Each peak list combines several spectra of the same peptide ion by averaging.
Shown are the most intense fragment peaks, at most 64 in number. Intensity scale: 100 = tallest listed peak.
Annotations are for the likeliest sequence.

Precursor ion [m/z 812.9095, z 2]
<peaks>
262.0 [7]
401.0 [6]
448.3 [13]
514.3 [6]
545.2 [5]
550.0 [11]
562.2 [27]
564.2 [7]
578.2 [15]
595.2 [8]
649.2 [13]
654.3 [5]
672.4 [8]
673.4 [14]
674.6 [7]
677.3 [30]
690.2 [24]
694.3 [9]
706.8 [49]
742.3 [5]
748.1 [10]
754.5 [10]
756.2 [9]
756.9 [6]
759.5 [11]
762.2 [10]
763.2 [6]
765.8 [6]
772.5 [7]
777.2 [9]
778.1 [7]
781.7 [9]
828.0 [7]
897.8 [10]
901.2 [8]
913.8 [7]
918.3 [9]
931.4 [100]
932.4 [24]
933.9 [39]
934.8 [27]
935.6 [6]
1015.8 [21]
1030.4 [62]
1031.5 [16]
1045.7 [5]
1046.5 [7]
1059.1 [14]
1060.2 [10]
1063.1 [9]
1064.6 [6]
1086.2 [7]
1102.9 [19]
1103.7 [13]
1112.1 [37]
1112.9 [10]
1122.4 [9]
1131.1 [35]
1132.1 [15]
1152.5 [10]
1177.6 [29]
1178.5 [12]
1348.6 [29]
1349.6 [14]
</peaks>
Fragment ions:
mz,ion
262.0,y(2)
562.2,y(4)
690.2,y(5)
931.4,y(7)
1030.4,y(8)
1348.6,y(11)
595.2,b(5)
694.3,b(6)
545.2,y(4)-NH3
672.4,y(5)-H2O
578.2,b(5)-NH3
677.3,b(6)-NH3
918.3,b(8)-NH3
1046.5,b(9)-NH3
448.3,y(3) or b(4)
1177.6,y(9) or b(10)
932.4,y(7) isotope
1031.5,y(8) isotope
1349.6,y(11) isotope
Peptide: IYGNFVIQQNWDK
Est. probability: 99%
Bond coverage: 6 of 12
Source protein: Nucleolar protein 16 (nop16, Q9Y7Z1)
Location: 30-42
Protein's organism: Schizosaccharomyces pombe
Order taken from the database: I1-Y2, G3-F5, I7-Q8, N10-W11, D12-K13

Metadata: Derived from Schizosaccharomyces pombe. The technique used to fragment the peptides was CID. Fragments were measured at unit resolution, so match them within 0.5 m/z.